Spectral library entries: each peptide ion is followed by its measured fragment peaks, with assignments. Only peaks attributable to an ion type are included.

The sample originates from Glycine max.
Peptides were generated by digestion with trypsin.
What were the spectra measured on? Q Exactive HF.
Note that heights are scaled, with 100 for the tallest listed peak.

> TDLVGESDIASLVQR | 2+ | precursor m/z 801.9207
175.119 14 y1
185.165 11 LV-CO internal
187.072 6 GE internal
189.087 5 a2
201.123 9 SL internal
213.160 7 LV internal
217.082 47 b2
229.118 6 DL internal
286.147 5 y2-NH3
302.172 6 a3
303.177 9 y2
312.155 5 b3-H2O
330.165 69 b3
401.240 6 a4
402.245 8 y3
429.231 6 b4
515.331 4 y4
602.362 18 y5
673.397 29 y6
786.480 25 y7
901.510 15 y8
988.541 37 y9
1117.588 13 y10
1156.591 6 y11-H2O
1174.604 100 y11
1273.671 20 y12
Certainty: 0.99